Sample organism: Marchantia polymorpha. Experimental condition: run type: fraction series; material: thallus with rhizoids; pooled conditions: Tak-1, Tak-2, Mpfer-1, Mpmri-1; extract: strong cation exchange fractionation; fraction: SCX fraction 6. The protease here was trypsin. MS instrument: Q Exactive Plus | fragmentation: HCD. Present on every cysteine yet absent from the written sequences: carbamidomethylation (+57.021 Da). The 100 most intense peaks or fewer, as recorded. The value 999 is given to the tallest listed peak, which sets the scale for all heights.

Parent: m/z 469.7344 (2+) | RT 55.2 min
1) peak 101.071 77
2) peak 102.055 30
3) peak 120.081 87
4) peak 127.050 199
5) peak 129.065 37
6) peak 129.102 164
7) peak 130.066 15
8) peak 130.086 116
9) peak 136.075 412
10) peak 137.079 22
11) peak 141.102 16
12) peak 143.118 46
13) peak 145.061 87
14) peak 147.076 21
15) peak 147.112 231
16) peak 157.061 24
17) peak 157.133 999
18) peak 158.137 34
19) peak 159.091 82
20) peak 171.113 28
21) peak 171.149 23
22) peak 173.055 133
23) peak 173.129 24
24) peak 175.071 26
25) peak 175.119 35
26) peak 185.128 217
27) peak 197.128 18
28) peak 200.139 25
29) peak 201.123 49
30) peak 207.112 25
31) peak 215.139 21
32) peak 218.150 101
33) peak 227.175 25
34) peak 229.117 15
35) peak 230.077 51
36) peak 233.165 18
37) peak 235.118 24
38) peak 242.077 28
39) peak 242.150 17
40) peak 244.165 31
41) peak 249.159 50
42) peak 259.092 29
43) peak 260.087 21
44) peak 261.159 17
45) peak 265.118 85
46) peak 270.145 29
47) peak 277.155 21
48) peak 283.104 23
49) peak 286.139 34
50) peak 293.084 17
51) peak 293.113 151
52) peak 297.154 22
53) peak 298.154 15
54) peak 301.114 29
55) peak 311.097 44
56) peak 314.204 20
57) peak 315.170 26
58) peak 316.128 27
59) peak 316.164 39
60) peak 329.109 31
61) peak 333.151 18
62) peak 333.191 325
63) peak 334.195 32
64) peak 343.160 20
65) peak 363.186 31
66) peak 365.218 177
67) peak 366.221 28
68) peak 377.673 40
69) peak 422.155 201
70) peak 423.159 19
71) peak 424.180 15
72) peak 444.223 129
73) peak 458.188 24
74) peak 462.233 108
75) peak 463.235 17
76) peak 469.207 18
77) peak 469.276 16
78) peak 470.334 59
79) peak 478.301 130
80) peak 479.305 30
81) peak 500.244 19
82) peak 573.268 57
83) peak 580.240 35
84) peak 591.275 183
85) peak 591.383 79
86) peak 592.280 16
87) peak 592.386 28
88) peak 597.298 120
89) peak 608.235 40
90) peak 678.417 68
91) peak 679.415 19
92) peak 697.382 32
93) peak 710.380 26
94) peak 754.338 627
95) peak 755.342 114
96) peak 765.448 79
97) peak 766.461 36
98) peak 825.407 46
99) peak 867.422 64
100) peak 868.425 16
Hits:
1. ALYEEWK | high, 99%
Mass error: -0.3 ppm | Matched intensity: 63% | Bonds covered: 6 of 6 | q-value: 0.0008 | Protein: Aspartate aminotransferase (AXG93_3384s1440, A0A176WEN9) | Residues: 397-403 | Species: Marchantia polymorpha | Order taken from the database: none
Assigned peaks:
  102.055 E immonium
  129.102 y1-H2O
  130.086 y1-NH3
  136.075 Y immonium
  137.079 Y immonium 13C
  147.112 y1
  157.133 a2
  158.137 a2 13C
  159.091 W immonium
  185.128 b2
  249.159 internal LY-CO
  259.092 internal EE
  265.118 internal YE-CO
  277.155 internal LY
  293.113 internal YE
  316.128 internal EW
  316.164 y2-NH3
  333.191 y2
  334.195 y2 13C
  377.673 y5^2+
  422.155 internal YEE
  423.159 internal YEE 13C
  444.223 y3-H2O
  462.233 y3
  463.235 y3 13C
  573.268 y4-H2O
  591.275 y4
  592.280 y4 13C
  608.235 internal YEEW
  754.338 y5
  755.342 y5 13C
  867.422 y6
  868.425 y6 13C
Likely also present: GDSSLIFAK, charge 2, m/z 469.25; its peaks: b2 173.055, y2 218.150, b3 260.087, y3 365.218, y4 478.301, y5 591.383, y6 678.417, y7 765.448